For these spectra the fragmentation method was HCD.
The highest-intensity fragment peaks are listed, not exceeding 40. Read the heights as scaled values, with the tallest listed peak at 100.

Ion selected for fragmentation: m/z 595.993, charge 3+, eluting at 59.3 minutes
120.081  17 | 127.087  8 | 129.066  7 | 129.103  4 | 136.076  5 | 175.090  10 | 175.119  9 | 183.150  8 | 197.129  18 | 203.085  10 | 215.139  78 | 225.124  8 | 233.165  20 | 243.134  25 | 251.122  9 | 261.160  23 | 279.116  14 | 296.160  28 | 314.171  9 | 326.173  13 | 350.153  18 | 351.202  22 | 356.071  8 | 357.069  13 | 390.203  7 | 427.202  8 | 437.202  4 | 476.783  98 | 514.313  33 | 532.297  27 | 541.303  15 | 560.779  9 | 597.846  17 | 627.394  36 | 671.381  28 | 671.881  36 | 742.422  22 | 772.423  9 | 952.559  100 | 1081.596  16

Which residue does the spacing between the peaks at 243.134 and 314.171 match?
Subtraction gives 71.037, which matches the residue mass of alanine (A) (71.037).

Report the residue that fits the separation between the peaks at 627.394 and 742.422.
Peak-to-peak difference 115.028; matches aspartate (D), residue mass 115.027.

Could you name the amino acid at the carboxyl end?
Arginine, written R.

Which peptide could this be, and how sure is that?
EIAMFLEPLDLPNKR
Posterior probability: 99%

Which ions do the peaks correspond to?
175.119 → y1
514.313 → y4
627.394 → y5
742.422 → y6
952.559 → y8
476.783 → y8++
1081.596 → y9
541.303 → y9++
597.846 → y10++
671.381 → y11++
772.423 → y13++
243.134 → b2
314.171 → b3
532.297 → y9-H2O++
225.124 → b2-H2O
296.160 → b3-H2O
427.202 → b4-H2O
215.139 → a2
175.090 → AM-CO internal
203.085 → AM internal
233.165 → FL-CO internal
251.122 → MF-CO internal
261.160 → FL internal
279.116 → MF internal
326.173 → PLD internal
350.153 → AMF internal
390.203 → FLE internal
120.081 → F immonium
671.881 → y11++ iso1

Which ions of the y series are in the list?
y1, y4, y5, y6, y8, y9, y10, y11 and y13.

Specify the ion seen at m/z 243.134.
That's b2 at m/z 243.134, in other words the first 2 residues (EI), charge 1+.

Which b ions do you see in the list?
b2 and b3.

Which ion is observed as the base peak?
m/z 952.559: y8, the last 8 residues (PLDLPNKR), charge 1+.